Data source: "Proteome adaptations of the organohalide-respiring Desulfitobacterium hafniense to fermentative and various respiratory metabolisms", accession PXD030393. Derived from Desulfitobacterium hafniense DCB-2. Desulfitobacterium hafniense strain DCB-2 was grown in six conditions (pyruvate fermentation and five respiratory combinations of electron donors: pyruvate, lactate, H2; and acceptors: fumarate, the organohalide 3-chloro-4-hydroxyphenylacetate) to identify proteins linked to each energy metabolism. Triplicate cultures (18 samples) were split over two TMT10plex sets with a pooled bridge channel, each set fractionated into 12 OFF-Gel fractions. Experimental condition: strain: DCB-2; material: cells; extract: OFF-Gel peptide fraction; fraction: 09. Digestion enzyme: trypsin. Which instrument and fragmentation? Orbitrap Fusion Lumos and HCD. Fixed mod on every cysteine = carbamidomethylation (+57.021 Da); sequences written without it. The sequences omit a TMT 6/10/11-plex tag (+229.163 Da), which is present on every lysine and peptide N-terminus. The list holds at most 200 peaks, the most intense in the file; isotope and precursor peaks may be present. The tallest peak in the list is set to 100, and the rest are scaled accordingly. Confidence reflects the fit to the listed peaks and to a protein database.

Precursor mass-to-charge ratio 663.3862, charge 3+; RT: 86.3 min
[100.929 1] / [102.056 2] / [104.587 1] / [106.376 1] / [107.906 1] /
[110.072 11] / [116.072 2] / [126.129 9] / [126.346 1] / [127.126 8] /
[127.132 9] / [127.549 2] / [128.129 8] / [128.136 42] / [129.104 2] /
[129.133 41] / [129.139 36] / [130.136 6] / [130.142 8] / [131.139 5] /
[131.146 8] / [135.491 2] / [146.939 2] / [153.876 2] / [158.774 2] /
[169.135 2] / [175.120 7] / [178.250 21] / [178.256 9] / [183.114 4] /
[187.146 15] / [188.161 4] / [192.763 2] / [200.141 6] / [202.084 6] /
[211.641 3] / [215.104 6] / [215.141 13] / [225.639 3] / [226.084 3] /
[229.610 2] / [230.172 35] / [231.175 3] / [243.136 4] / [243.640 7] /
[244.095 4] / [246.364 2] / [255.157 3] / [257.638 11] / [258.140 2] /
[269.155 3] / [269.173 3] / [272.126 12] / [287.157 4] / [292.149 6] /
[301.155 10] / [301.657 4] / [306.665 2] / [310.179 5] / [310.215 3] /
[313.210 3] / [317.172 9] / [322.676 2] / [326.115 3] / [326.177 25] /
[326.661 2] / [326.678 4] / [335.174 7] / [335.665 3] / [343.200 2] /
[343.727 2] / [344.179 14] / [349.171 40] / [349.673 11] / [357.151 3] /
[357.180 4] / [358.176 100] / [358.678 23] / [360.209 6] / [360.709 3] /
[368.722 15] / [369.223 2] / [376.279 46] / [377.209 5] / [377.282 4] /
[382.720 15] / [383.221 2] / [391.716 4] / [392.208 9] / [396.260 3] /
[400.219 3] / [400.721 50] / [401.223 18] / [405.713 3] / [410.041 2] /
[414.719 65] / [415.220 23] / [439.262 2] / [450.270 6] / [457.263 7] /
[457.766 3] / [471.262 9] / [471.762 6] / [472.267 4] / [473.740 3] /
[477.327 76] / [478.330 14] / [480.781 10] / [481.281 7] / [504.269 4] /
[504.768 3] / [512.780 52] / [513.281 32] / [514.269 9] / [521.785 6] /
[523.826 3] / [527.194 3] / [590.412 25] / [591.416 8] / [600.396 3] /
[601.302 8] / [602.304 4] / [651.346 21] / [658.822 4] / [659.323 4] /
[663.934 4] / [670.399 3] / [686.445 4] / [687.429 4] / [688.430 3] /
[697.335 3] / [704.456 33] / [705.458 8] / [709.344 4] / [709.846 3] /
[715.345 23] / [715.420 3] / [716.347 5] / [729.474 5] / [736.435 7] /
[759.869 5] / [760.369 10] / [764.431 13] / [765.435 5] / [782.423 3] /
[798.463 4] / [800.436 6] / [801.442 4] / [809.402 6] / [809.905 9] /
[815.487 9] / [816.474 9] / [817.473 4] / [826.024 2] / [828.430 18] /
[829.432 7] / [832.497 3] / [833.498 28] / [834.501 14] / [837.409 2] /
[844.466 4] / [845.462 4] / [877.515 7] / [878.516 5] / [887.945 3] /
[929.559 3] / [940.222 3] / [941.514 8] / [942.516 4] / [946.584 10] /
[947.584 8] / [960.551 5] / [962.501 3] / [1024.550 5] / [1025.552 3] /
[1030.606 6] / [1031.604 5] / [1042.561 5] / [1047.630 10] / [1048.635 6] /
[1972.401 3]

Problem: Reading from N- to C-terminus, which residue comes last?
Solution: K, that is, lysine.

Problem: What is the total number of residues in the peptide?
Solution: 13 amino acid residues.

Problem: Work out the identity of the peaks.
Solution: 376.279 y1 +K | 477.327 y2 +T | 590.412 y3 +L | 704.456 y4 +N | 833.498 y5 +E | 946.584 y6 +I | 1047.630 y7 +T | 377.209 b1 +M(ox) | 514.269 b2 +H | 257.638 b2^2+ | 601.302 b3 +S | 301.155 b3^2+ | 715.345 b4 +N | 358.176 b4^2+ | 828.430 b5 +I | 414.719 b5^2+ | 941.514 b6 +L | 471.262 b6^2+ | 1042.561 b7 +T | 521.785 b7^2+ | 686.445 y4-H2O | 687.429 y4-NH3 | 343.727 y4-H2O^2+ | 815.487 y5-H2O | 816.474 y5-NH3 | 929.559 y6-NH3 | 1030.606 y7-NH3 | 450.270 b2-CH4SO | 292.149 b3-H2O^2+ | 651.346 b4-CH4SO | 697.335 b4-H2O | 349.171 b4-H2O^2+ | 764.431 b5-CH4SO | 405.713 b5-H2O^2+ | 877.515 b6-CH4SO | 1024.550 b7-H2O | 512.780 b7-H2O^2+ | 800.436 a5 | 187.146 internal-LT-CO | 202.084 internal-SN | 215.141 internal-LT | 226.084 internal-EN-H2O | 243.136 internal-IE | 244.095 internal-EN | 357.180 internal-IEN | 102.056 imm(E) | 110.072 imm(H) | 230.172 intact tag | 126.129 reporter ion | 127.126 reporter ion | 127.132 reporter ion | 128.129 reporter ion | 128.136 reporter ion | 129.133 reporter ion | 129.139 reporter ion | 130.136 reporter ion | 130.142 reporter ion | 131.139 reporter ion | 131.146 reporter ion | 231.175 intact tag isotope | 258.140 b2^2+ isotope | 301.657 b3^2+ isotope | 349.673 b4-H2O^2+ isotope | 358.678 b4^2+ isotope | 377.282 y1 isotope | 415.220 b5^2+ isotope | 471.762 b6^2+ isotope | 472.267 b6^2+ 2nd isotope | 478.330 y2 isotope | 513.281 b7-H2O^2+ isotope | 591.416 y3 isotope | 602.304 b3 isotope | 688.430 y4-NH3 isotope | 705.458 y4 isotope | 716.347 b4 isotope | 765.435 b5-CH4SO isotope | 801.442 a5 isotope | 817.473 y5-NH3 isotope | 829.432 b5 isotope | 834.501 y5 isotope | 878.516 b6-CH4SO isotope | 942.516 b6 isotope | 947.584 y6 isotope | 1025.552 b7-H2O isotope | 1031.604 y7-NH3 isotope | 1048.635 y7 isotope

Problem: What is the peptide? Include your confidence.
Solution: M(ox)HSNILTIENLTK, probability 99%

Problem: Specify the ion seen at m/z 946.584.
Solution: The peak at m/z 946.584 comes from y6, that is, the last 6 residues (IENLTK), charge 1+.

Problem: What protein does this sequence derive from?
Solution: Oligopeptide/dipeptide ABC transporter, ATPase subunit (Dhaf_0339, B8G1N3), residues 1 to 13.

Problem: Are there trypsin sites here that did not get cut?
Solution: None were missed.

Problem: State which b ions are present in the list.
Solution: b1, b2, b3, b4, b5, b6 and b7.